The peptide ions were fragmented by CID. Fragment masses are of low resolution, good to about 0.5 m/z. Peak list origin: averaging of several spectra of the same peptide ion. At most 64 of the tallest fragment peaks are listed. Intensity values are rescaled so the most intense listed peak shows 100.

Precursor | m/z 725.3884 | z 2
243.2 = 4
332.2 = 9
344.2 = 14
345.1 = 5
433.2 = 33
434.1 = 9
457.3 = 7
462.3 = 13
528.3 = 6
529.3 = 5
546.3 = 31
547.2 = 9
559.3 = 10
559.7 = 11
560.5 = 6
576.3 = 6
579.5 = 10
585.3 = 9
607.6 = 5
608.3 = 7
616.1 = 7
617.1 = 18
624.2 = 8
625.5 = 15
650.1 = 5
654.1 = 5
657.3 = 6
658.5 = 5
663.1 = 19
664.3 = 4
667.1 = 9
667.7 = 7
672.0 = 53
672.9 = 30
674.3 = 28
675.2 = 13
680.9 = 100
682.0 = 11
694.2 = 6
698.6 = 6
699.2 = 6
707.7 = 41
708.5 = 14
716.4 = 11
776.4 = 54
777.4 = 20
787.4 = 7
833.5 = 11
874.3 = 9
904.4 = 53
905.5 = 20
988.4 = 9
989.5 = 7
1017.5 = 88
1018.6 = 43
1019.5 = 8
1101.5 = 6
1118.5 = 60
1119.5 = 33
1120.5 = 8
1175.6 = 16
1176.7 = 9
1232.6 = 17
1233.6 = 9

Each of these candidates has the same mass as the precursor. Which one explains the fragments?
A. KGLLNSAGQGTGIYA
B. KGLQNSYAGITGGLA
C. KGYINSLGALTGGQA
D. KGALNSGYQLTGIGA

C, which is KGYINSLGALTGGQA. How many b and y ions match? 1 for A, 2 for B, 21 for C and 1 for D.

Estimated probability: 99%
Marked peaks: 332.2: y4+ or b3-NH3+ | 433.2: y5+ | 434.1: y5+ isotope | 462.3: b4+ | 528.3: y6-H2O+ | 546.3: y6+ | 547.2: y6+ isotope | 559.3: b5-NH3+ | 576.3: b5+ | 657.3: y8-NH3+ | 674.3: y8+ | 675.2: y8+ isotope | 680.9: b14++ | 716.4: p-H2O++ | 776.4: b7+ | 777.4: b7+ isotope | 787.4: y9+ | 833.5: b8+ | 874.3: y10+ | 904.4: b9+ | 905.5: b9+ isotope | 988.4: y11+ | 1017.5: b10+ | 1018.6: b10+ isotope | 1118.5: b11+ | 1119.5: b11+ isotope | 1175.6: b12+ | 1176.7: b12+ isotope | 1232.6: b13+ | 1233.6: b13+ isotope